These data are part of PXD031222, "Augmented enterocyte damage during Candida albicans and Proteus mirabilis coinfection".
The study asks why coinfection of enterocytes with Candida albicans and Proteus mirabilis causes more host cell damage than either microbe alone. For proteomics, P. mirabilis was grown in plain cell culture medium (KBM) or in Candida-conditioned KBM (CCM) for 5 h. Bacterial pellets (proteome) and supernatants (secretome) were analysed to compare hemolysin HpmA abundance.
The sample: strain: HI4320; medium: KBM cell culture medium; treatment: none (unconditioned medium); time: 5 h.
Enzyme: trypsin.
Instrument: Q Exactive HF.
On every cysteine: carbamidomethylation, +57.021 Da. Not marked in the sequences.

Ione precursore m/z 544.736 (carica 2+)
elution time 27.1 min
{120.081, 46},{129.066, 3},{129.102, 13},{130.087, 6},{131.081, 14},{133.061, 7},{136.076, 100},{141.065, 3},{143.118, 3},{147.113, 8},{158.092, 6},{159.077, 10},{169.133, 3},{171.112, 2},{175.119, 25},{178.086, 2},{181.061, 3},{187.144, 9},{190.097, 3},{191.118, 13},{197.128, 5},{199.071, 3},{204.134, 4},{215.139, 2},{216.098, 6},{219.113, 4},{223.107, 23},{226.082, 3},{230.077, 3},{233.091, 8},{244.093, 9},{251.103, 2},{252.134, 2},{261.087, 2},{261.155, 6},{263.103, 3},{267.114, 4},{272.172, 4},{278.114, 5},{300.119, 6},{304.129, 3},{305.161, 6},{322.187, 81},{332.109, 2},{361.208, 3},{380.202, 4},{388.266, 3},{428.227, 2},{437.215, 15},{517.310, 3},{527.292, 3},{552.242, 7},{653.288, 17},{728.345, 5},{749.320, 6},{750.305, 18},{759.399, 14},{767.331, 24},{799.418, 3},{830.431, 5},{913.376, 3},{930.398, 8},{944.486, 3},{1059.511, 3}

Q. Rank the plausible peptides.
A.
  ASYNTN(deam)DFR, almost certain

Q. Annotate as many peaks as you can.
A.
120.08: F immonium
131.08: a2
136.08: Y immonium
141.07: b2-H2O
158.09: y1-NH3
159.08: b2
175.12: y1
216.10: NT internal
223.11: SY-CO internal
233.09: SY-H2O internal
251.10: SY internal
263.10: DF internal
278.11: YN internal
304.13: b3-H2O
305.16: y2-NH3
322.19: y2
332.11: TN(deam)D internal
437.22: y3
552.24: y4
653.29: y5
749.32: y6-H2O
750.31: y6-NH3
767.33: y6
913.38: y7-NH3
930.40: y7

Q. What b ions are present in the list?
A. b2.

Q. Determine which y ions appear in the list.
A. y1, y2, y3, y4, y5, y6 and y7.

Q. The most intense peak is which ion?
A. Identity of m/z 136.076: Y immonium - the immonium ion of tyrosine.

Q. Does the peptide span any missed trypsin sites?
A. Count: 0.